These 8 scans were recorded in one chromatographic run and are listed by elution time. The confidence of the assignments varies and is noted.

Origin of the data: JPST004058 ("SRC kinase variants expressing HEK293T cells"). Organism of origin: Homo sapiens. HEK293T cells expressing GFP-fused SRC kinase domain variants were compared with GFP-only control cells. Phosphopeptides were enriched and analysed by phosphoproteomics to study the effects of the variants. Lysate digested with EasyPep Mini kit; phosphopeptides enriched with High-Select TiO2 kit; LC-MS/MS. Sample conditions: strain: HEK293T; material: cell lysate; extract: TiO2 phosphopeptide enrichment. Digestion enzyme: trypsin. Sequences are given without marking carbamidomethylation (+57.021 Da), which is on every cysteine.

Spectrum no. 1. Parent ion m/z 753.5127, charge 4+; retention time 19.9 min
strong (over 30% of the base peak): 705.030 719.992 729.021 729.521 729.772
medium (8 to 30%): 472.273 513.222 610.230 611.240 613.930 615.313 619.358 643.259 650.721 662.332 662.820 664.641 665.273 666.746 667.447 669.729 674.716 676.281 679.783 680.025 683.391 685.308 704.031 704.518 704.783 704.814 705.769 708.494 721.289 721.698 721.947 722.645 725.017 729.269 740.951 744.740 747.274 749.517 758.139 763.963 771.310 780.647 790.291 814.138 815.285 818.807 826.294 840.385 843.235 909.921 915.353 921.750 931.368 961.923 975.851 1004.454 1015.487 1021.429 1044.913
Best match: no confident match

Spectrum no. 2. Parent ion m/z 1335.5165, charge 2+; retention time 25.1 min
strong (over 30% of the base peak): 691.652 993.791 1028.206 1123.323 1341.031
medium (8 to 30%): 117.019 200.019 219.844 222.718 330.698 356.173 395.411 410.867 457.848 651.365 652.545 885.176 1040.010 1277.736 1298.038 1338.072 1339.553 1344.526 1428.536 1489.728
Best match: unidentified

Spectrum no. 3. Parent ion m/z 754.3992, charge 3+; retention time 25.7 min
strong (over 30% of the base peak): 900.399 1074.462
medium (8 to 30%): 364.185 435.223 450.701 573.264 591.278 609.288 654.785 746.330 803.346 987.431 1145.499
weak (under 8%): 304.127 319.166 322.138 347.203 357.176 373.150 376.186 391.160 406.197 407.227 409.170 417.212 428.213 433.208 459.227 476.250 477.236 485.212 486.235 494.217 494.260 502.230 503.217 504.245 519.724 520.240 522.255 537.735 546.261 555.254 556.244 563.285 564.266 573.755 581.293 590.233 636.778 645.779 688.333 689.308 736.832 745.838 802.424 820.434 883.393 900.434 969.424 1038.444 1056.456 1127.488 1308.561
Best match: CLEVVSIY[Phospho]YTLPRKPSKK
Estimated confidence: very low, 20%
Alternative assignments: CLEVVSIYY[Phospho]TLPRKPSKK (very low, 5%); CLEVVSIYYTLPRKPS[Phospho]KK (very low, 5%); something unlisted (moderate, 70%)
The peaks do not settle the modification site.
Peak labels for the first candidate:
ion	m/z
b4	502.230
b6	688.333
b10	1308.561

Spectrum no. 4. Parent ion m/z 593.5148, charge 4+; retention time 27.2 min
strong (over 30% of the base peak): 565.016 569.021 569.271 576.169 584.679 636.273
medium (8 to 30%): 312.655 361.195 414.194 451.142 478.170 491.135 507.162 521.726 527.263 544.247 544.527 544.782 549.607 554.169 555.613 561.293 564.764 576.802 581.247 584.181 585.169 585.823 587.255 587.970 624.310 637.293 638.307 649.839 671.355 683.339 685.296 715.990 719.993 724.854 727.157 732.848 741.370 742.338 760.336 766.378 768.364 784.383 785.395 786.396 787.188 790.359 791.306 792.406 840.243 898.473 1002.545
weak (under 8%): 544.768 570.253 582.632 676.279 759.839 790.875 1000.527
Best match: KSES[Phospho]PFRETEPLVS[Phospho]PHQDK
Estimated confidence: moderate, 65%
Alternative assignments: KS[Phospho]ESPFRETEPLVS[Phospho]PHQDK (very low, 20%); something unlisted (very low, 15%)
The peaks do not settle the modification site.
Peak labels for the first candidate:
ion	m/z
y4	527.263
y5	624.310
y5(2+)	312.655
y6	791.306
b10(2+)	636.273
b13(2+)	790.875
y7-98	792.406
y9-98	1002.545
b4-98	414.194
b11-17(2+)	676.279
p-98(4+)	569.021
p-98(4+) 13C	569.271

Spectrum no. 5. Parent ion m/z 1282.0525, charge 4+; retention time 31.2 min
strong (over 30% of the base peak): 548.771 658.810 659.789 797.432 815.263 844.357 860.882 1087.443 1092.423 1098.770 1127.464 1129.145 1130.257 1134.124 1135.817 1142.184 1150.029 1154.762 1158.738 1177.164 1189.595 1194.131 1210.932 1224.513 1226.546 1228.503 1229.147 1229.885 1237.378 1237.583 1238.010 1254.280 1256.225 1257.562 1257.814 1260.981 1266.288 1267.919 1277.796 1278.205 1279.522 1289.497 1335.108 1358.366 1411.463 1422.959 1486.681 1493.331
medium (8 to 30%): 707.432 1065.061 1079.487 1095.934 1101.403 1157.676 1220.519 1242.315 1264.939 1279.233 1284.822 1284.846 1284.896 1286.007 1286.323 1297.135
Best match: unknown

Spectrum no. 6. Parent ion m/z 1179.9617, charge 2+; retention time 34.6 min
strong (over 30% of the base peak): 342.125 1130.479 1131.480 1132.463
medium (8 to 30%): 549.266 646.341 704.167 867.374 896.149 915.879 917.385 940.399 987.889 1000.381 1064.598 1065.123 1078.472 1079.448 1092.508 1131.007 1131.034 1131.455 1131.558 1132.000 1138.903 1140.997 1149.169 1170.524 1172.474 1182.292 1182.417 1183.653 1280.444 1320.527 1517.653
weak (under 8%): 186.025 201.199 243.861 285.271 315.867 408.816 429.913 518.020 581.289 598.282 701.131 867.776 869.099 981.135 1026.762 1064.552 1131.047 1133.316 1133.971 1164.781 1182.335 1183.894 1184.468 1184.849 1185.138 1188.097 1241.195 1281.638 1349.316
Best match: unassigned

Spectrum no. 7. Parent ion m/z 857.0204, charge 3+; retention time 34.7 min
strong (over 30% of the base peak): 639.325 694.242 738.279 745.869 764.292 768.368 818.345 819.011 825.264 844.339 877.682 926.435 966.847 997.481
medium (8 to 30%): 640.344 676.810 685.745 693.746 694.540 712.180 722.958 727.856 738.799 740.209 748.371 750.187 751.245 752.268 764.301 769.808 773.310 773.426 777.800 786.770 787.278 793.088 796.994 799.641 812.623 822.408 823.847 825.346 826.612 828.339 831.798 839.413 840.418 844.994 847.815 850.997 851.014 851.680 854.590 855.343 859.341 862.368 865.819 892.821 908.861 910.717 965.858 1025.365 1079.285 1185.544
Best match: TATCHS[Phospho]SSS[Phospho]PPIDAASAEPYGFR
Estimated confidence: very low, 15%
Alternative assignments: TATCHSS[Phospho]SS[Phospho]PPIDAASAEPYGFR (very low, 10%); T[Phospho]ATCHSSSS[Phospho]PPIDAASAEPYGFR (very low, 10%); TATCHS[Phospho]S[Phospho]SSPPIDAASAEPYGFR (very low, 10%); something unlisted (low, 55%)
The peaks do not settle the modification site.
Peak labels for the first candidate:
ion	m/z
y5	639.325
y6	768.368
y7	839.413
y8	926.435
y9	997.481
y14(2+)	745.869
b7	825.264
b9	1079.285
b12(2+)	693.746
b13(2+)	751.245
b14(2+)	786.770
b16(2+)	865.819
b18(2+)	965.858
b15-98(2+)	773.310
p-18(3+)	850.997
b12(2+) 13C	694.242
b14(2+) 13C	787.278

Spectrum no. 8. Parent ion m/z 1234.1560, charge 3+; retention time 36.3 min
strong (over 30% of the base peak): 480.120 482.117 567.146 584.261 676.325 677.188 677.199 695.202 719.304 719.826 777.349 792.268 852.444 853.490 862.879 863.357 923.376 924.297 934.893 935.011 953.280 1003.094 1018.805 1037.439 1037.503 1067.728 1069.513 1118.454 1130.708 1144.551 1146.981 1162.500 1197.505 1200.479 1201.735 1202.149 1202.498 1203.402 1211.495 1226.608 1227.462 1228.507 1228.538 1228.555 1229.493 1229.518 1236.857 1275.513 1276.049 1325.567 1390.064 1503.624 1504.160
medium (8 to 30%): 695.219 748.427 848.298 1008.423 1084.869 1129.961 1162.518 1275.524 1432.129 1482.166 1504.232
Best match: [Gln->pyro-Glu]-QGSGS[Phospho]SQPMEVQEGYGFGSGDDPY[Phospho]SSAEPHVSGVK
Estimated confidence: low, 40%
Alternative assignments: [Gln->pyro-Glu]-QGS[Phospho]GSSQPMEVQEGYGFGSGDDPY[Phospho]SSAEPHVSGVK (very low, 35%); [Gln->pyro-Glu]-QGSGSS[Phospho]QPMEVQEGYGFGSGDDPY[Phospho]SSAEPHVSGVK (very low, 5%); something unlisted (very low, 20%)
The peaks do not settle the modification site.
Peak labels for the first candidate:
ion	m/z
y8	852.444
y16(2+)	862.879
y18(2+)	934.893
y19(2+)	1008.423
y21(2+)	1118.454
y22(2+)	1146.981
y23(2+)	1211.495
y24(2+)	1275.524
y28(2+)	1503.624
b5	480.120
b6	567.146
b7	695.202
b8	792.268
y23-18(2+)	1202.498
b7-18	677.188